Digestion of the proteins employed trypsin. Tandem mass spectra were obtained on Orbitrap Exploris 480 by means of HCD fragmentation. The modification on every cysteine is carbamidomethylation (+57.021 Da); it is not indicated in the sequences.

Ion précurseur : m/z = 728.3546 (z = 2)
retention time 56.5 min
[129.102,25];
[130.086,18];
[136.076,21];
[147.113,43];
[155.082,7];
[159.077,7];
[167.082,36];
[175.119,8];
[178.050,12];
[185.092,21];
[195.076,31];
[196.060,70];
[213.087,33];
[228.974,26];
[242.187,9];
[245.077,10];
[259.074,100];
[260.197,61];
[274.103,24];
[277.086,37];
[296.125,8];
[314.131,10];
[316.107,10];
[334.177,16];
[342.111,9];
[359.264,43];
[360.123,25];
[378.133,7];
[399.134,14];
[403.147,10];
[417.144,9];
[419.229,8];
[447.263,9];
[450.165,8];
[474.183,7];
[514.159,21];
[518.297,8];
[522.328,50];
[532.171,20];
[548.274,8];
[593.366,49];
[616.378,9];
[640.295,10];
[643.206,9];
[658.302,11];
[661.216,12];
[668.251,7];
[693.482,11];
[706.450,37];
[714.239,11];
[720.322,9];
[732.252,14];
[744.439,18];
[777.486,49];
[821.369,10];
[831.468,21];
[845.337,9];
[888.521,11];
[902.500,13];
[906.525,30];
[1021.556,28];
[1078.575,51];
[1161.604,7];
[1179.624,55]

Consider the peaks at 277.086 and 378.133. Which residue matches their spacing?
Gap 101.047: threonine (T), residue mass 101.048.

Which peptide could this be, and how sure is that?
EM[Oxidation]TGDEALAYVLK
Chance of being right: 0.99

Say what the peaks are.
129.10 y1-H2O | 130.09 y1-NH3 | 136.08 Imm-Y | 147.11 y1 | 159.08 int TG | 213.09 b2-CH4SO | 242.19 y2-H2O | 245.08 int DE | 259.07 b2-H2O | 260.20 y2 | 274.10 int TGD | 277.09 b2 | 334.18 int AYV | 359.26 y3 | 360.12 b3-H2O | 378.13 b3 | 403.15 int TGDE | 417.14 b4-H2O | 419.23 int ALAY | 447.26 int LAYV | 522.33 y4 | 532.17 b5-H2O | 593.37 y5 | 661.22 b6-H2O | 706.45 y6 | 732.25 b7-H2O | 777.49 y7 | 845.34 b8-H2O | 888.52 y8-H2O | 906.53 y8 | 1021.56 y9 | 1078.58 y10 | 1161.60 y11-H2O | 1179.62 y11
Apparently also in the isolation window: KRPIVVVQSEDELAAINM[Oxidation]ASGAALTGVR, charge 4, m/z 728.65; its peaks: 175.12 y1 | 616.38 y6 | 744.44 y8 | 831.47 y9 | 902.50 y10